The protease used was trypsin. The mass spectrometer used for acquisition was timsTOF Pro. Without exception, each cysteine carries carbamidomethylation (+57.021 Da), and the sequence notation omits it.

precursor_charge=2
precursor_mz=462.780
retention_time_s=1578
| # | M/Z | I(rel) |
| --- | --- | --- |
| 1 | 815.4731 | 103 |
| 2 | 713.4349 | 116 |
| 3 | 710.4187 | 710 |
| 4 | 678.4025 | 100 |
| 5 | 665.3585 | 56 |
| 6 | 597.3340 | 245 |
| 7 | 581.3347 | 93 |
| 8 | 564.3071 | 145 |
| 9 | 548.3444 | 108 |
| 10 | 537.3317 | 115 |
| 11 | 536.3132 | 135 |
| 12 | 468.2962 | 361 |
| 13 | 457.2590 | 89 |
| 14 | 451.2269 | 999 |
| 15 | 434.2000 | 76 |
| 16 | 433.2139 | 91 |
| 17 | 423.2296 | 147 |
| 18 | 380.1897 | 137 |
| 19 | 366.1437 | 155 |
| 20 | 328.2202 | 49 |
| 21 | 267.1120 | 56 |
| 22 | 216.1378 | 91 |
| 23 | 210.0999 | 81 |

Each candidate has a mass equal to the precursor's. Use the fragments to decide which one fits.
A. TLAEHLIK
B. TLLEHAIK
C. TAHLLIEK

B, sequence TLLEHAIK. Matches among the b and y ions: 2 for A, 6 for B and 2 for C.

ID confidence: near certain, 99%
Interpreted peaks: 468.2962 = y4; 597.3340 = y5; 710.4187 = y6; 328.2202 = b3; 457.2590 = b4; 665.3585 = b6; 380.1897 = internal LEH; 451.2269 = internal LEHA